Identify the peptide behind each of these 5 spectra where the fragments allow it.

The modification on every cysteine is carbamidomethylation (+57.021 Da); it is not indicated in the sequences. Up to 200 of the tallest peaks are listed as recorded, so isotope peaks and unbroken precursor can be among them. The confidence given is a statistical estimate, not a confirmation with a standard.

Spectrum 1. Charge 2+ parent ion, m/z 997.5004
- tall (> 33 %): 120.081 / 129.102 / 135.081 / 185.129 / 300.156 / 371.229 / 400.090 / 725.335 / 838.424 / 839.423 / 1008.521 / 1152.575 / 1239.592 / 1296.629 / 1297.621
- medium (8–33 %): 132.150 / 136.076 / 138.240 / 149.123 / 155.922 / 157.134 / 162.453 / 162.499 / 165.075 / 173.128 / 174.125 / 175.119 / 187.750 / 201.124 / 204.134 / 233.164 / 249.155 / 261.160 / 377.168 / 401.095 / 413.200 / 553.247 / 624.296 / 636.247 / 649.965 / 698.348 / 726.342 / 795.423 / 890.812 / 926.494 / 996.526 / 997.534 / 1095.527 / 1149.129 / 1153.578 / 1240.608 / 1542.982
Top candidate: (+43.01)-GAKALDVGSGSGILTACFAR (90%)
Share of listed intensity explained: 61%; Stretches of unproven order: G1-D6, G10-S11, G12-I13, C17-A19
What each peak is:
| m/z | ion |
|---|---|
| 300.156 | int. ALD |
| 1296.629 | y13 |
| 838.424 | y7 |
| 1008.521 | y9 |
| 839.423 | y7 iso1 |
| 725.335 | y6 |
| 120.081 | imm F |
| 185.129 | int. AL |
| 1152.575 | y11 |
| 1297.621 | y13 iso1 |
| 1239.592 | y12 |
| 371.229 | int. SGIL |
| 624.296 | y5 |
| 1153.578 | y11 iso1 |
| 175.119 | y1 |
| 726.342 | y6 iso1 |
| 698.348 | y14++ |
| 157.134 | int. AL-CO |
| 553.247 | y4 |

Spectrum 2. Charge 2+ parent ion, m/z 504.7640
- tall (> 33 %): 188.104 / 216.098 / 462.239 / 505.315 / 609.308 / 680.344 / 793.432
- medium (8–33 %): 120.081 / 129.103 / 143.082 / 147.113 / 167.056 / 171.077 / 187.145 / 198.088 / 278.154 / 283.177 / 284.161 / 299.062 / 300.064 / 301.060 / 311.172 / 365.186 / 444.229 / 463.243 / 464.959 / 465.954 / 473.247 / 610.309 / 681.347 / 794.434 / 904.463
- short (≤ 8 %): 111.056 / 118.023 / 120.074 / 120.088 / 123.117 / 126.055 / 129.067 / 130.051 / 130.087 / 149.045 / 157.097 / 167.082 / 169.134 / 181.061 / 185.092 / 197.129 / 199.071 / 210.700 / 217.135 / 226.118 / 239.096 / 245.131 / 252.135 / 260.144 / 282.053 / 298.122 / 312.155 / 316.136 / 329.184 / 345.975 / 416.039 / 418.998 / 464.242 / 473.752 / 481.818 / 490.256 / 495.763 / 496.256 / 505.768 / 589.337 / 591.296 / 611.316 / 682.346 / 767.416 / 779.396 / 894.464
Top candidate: NTLAFPSMK (99%)
Share of listed intensity explained: 63%; Stretches of unproven order: N1-T2
What each peak is:
| m/z | ion |
|---|---|
| 462.239 | y4 |
| 680.344 | y6 |
| 793.432 | y7 |
| 609.308 | y5 |
| 188.104 | a2 |
| 216.098 | b2 |
| 120.081 | imm F |
| 681.347 | y6 iso1 |
| 311.172 | b3-H2O |
| 129.103 | y1-H2O |
| 463.243 | y4 iso1 |
| 278.154 | y2 |
| 147.113 | y1 |
| 198.088 | b2-H2O |
| 794.434 | y7 iso1 |
| 444.229 | y4-H2O |
| 365.186 | y3 |
| 610.309 | y5 iso1 |
| 591.296 | y5-H2O |
| 682.346 | y6 iso2 |
| 185.092 | int. PS |
| 495.763 | parent-H2O++ |
| 312.155 | b3-NH3 |
| 329.184 | b3 |
| 464.242 | y4 iso2 |
| 130.087 | y1-NH3 |
| 298.122 | int. PSM-H2O |
| 611.316 | y5 iso2 |
| 217.135 | int. FP-CO |
| 316.136 | int. PSM |
| 260.144 | y2-H2O |
| 245.131 | int. FP |
| 199.071 | b2-NH3 |
| 157.097 | int. PS-CO |
| 167.082 | int. PS-H2O |

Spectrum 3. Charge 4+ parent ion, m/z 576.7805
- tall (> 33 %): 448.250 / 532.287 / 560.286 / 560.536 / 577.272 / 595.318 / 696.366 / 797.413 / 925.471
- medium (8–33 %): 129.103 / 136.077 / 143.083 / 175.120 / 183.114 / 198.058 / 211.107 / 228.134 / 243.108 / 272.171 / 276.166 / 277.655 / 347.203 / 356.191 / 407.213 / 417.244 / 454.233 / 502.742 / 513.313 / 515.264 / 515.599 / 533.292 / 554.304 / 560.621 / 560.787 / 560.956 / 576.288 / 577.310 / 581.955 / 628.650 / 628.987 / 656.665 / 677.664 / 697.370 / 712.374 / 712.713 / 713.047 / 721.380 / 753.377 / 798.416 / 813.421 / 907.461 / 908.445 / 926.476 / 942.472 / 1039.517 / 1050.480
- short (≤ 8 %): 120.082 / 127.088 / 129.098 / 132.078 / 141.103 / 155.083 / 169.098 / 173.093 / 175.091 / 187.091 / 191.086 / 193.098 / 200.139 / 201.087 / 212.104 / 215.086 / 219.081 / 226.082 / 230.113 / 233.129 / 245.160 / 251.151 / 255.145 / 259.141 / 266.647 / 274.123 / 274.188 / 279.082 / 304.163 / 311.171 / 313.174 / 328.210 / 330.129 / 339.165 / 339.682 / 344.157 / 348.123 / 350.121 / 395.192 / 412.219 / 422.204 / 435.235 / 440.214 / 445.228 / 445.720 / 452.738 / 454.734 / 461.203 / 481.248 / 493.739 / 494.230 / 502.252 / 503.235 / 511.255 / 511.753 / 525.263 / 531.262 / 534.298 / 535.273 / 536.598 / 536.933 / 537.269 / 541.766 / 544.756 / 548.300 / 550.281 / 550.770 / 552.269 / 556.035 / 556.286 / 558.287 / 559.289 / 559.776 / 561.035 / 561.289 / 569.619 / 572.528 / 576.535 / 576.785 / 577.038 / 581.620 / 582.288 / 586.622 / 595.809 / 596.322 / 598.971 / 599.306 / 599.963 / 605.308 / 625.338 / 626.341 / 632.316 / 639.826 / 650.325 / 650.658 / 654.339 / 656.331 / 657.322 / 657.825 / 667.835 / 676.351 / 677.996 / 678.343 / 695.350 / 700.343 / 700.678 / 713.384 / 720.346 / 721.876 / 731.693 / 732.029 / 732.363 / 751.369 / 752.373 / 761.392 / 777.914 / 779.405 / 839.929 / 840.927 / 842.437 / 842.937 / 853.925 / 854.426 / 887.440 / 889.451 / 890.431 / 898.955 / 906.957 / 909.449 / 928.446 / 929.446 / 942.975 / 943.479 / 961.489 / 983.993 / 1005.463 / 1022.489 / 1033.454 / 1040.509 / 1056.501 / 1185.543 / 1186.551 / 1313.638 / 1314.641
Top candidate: AAMM(+15.99)AEELKKEQDTSAHLER (60%) or AAM(+15.99)MAEELKKEQDTSAHLER (40%)
Too few site-determining ions to place the modification firmly.
What each peak is for the leading candidate:
| m/z | ion |
|---|---|
| 560.286 | b10++ |
| 560.787 | b10++ iso1 |
| 175.120 | y1 |
| 628.650 | y16+++ |
| 554.304 | y4 |
| 907.461 | y15++ iso1 |
| 277.655 | y4++ |
| 712.374 | y6 |
| 417.244 | y3 |
| 942.472 | y16++ |
| 677.664 | y17+++ |
| 628.987 | y16+++ iso1 |
| 721.380 | y12++ |
| 813.421 | y7 |
| 143.083 | b2 |
| 407.213 | y7++ |
| 657.322 | y11++ |
| 657.825 | y11++ iso1 |
| 942.975 | y16++ iso1 |
| 625.338 | y5 |
| 842.937 | y14++ iso1 |
| 906.957 | y15++ |
| 695.350 | y6-NH3 |
| 713.384 | y6 iso1 |
| 928.446 | y8 |
| 721.876 | y12++ iso1 |
| 1185.543 | y10 |
| 677.996 | y17+++ iso1 |
| 842.437 | y14++ |
| 330.129 | int. AEE |
| 481.248 | y12+++ |
| 313.174 | y5++ |
| 1186.551 | y10 iso1 |
| 561.289 | b10++ iso2 |
| 777.914 | y13++ |
| 1056.501 | y9 |
| 1313.638 | y11 |
| 274.123 | b3 |
| 350.121 | int. AMM(+15.99) |
| 304.163 | y2 |
| 348.123 | int. M(+15.99)AE |
| 626.341 | y5 iso1 |
| 572.528 | parent-NH3++++ |
| 1314.641 | y11 iso1 |
| 943.479 | y16++ iso2 |
| 929.446 | y8 iso1 |

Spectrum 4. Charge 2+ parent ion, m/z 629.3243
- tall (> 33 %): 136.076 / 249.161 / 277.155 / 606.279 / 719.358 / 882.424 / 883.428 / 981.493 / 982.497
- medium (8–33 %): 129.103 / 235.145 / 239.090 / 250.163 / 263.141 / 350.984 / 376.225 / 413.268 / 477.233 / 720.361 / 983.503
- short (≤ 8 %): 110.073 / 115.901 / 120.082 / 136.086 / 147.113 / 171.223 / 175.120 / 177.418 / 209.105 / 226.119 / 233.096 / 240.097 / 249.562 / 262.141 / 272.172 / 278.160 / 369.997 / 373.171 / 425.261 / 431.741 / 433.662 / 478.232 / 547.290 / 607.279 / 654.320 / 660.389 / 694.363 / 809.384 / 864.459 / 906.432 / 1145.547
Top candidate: LYVYIESQDK (99%)
Share of listed intensity explained: 85%; Stretches of unproven order: L1-Y2, S7-Q8
What each peak is:
| m/z | ion |
|---|---|
| 249.161 | a2 |
| 981.493 | y8 |
| 277.155 | b2 |
| 882.424 | y7 |
| 136.076 | imm Y |
| 719.358 | y6 |
| 982.497 | y8 iso1 |
| 883.428 | y7 iso1 |
| 606.279 | y5 |
| 477.233 | y4 |
| 250.163 | a2 iso1 |
| 983.503 | y8 iso2 |
| 263.141 | int. YV |
| 376.225 | b3 |
| 720.361 | y6 iso1 |
| 235.145 | int. YV-CO |
| 129.103 | y1-H2O |
| 607.279 | y5 iso1 |
| 262.141 | y2 |
| 278.160 | b2 iso1 |
| 373.171 | y3-NH3 |
| 147.113 | y1 |
| 478.232 | y4 iso1 |

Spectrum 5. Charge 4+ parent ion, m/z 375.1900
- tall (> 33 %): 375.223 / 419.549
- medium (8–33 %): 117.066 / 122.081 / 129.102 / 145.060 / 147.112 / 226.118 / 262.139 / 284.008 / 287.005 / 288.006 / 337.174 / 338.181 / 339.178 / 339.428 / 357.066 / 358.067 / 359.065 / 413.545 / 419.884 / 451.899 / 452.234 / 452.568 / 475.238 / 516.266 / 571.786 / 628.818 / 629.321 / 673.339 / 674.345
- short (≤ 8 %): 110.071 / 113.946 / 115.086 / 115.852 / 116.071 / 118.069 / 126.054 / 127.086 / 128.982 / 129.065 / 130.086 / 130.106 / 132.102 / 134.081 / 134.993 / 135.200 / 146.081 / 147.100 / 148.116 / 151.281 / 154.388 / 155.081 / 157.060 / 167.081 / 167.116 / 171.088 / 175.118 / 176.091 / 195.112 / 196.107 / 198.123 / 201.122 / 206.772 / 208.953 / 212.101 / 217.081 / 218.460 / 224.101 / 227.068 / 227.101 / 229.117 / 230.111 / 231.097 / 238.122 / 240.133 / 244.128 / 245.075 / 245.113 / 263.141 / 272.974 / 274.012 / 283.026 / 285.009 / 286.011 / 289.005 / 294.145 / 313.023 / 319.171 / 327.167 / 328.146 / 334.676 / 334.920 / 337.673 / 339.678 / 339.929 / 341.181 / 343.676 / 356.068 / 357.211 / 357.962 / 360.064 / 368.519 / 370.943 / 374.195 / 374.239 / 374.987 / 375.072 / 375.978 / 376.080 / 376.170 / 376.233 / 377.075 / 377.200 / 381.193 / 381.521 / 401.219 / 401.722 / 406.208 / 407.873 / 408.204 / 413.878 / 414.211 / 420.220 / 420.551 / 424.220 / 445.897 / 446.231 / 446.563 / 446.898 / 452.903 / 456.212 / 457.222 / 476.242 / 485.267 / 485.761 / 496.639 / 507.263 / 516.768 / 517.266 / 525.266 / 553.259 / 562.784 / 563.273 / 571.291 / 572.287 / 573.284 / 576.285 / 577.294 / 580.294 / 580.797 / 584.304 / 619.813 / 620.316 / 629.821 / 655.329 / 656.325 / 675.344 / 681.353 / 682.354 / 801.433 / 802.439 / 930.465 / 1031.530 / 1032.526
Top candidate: GSPPQTEKPTHYR (99%)
Share of listed intensity explained: 48%; Stretches of unproven order: G1-S2
What each peak is:
| m/z | ion |
|---|---|
| 419.549 | y10+++ |
| 451.899 | y11+++ |
| 452.234 | y11+++ iso1 |
| 673.339 | y5 |
| 419.884 | y10+++ iso1 |
| 339.178 | y11++++ |
| 629.321 | y10++ iso1 |
| 628.818 | y10++ |
| 145.060 | b2 |
| 516.266 | y8++ |
| 337.174 | y5++ |
| 674.345 | y5 iso1 |
| 339.428 | y11++++ iso1 |
| 117.066 | a2 |
| 226.118 | int. PQ |
| 475.238 | y3 |
| 338.181 | y2 |
| 452.568 | y11+++ iso2 |
| 571.786 | b11-H2O++ |
| 576.285 | y4 |
| 420.220 | y10+++ iso2 |
| 401.219 | y6++ |
| 571.291 | y9-H2O++ |
| 516.768 | y8++ iso1 |
| 629.821 | y10++ iso2 |
| 339.678 | y11++++ iso2 |
| 175.118 | y1 |
| 681.353 | int. PPQTEK |
| 238.122 | y3++ |
| 553.259 | int. PPQTE |
| 1031.530 | y8 |
| 801.433 | y6 |
| 420.551 | y10+++ iso3 |
| 339.929 | y11++++ iso3 |
| 452.903 | y11+++ iso3 |
| 655.329 | y5-H2O |
| 401.722 | y6++ iso1 |
| 577.294 | y4 iso1 |
| 507.263 | y8-H2O++ |
| 110.071 | imm H |
| 580.294 | y9++ |
| 584.304 | int. PQTEK |
| 619.813 | y10-H2O++ |
| 682.354 | int. PPQTEK iso1 |
| 572.287 | b11-H2O++ iso1 |
| 337.673 | y5++ iso1 |
| 198.123 | int. PQ-CO |
| 517.266 | y8++ iso2 |
| 675.344 | y5 iso2 |
| 930.465 | y7 |
| 1032.526 | y8 iso1 |
| 476.242 | y3 iso1 |
| 212.101 | int. QT-H2O |
| 802.439 | y6 iso1 |
| 327.167 | int. PQT |
| 424.220 | int. PPQT |
| 457.222 | y7-NH3++ |
| 224.101 | b3-H2O |
| 195.112 | int. PP |
| 231.097 | int. TE |
| 230.111 | int. QT |
| 167.116 | int. PP-CO |
| 118.069 | a2 iso1 |

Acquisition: Sample origin: Homo sapiens. Which fragmentation method? HCD.